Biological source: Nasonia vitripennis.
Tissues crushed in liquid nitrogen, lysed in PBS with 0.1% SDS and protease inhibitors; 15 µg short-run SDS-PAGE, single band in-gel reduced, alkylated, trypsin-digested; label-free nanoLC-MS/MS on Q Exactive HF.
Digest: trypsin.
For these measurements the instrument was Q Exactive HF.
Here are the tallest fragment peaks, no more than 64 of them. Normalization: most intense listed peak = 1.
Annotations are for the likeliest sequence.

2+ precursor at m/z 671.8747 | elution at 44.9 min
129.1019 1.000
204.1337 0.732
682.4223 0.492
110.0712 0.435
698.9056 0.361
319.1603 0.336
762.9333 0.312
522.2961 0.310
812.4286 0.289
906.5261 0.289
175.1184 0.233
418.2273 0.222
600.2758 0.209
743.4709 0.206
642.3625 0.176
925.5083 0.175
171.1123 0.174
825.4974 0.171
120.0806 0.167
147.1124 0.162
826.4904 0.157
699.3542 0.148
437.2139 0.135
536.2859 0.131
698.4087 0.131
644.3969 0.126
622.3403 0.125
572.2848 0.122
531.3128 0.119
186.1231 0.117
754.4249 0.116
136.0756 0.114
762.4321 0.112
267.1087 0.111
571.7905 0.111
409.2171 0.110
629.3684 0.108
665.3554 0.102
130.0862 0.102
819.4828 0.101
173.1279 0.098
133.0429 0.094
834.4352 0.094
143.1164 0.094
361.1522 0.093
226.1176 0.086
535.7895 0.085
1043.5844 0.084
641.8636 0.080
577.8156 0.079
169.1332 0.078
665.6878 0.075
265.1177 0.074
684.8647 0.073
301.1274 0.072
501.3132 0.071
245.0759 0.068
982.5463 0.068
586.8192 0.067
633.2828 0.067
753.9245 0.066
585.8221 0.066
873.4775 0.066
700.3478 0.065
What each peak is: 147.11 y1 | 204.13 y2 | 319.16 y3 | 418.23 y4 | 531.31 y5 | 644.40 y6 | 743.47 y7 | 906.53 y8 | 1043.58 y9 | 522.30 y9^2 | 586.82 y10^2 | 622.34 y11^2 | 171.11 b2 | 437.21 b4 | 600.28 b5 | 812.43 b7 | 925.51 b8 | 129.10 y1-H2O | 130.09 y1-NH3 | 186.12 y2-H2O | 577.82 y10-H2O^2 | 143.12 a2 | 409.22 a4 | 572.28 a5 | 267.11 int EH | 301.13 int HY | 110.07 imm(H) | 136.08 imm(Y)
Ranked matches:
* VAEHYVLIVDGK | almost certain, 99%
Monoisotopic mass: 1341.7293 Da | Precursor mass error: +4.2 ppm | Matched intensity: 57% | Backbone bonds with an ion: 11 of 11 | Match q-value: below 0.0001 | Protein: Caprin-1 dimerization domain-containing protein (A0A7M7Q8K7)